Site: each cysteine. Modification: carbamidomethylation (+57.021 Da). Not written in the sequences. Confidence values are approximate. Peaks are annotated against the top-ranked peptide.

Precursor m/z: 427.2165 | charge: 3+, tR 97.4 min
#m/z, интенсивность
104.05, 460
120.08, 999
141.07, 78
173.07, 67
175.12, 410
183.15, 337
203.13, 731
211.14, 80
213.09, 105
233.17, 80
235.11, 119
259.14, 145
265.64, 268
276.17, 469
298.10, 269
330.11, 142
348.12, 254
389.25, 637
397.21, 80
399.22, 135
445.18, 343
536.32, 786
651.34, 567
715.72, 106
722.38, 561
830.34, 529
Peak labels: 175.12 [y1 +R]; 276.17 [y2 +T]; 389.25 [y3 +L]; 536.32 [y4 +F]; 651.34 [y5 +D]; 722.38 [y6 +A]; 348.12 [b3 +MTD]; 445.18 [b4 +P]; 259.14 [y2-NH3]; 330.11 [b3-H2O]; 183.15 [internal-PI-CO]; 211.14 [internal-PI]; 213.09 [internal-DP]; 397.21 [internal-DPIA]; 104.05 [immonium M]; 120.08 [immonium F]
Putative peptide: MTDPIADFLTR
Assignment confidence: confident
Formula: C56H90N14O18S
Calculated monoisotopic mass: 1278.6278 Da
Mass error: -0.1 ppm
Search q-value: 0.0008
Species: Streptococcus mutans
Peptide ends: one end was not made by the enzyme

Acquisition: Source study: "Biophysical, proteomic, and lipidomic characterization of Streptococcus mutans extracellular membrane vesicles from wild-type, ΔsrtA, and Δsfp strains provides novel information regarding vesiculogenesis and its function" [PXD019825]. Sample species: Streptococcus mutans serotype C. The protease here was trypsin. Tandem mass spectra were obtained on Q Exactive HF.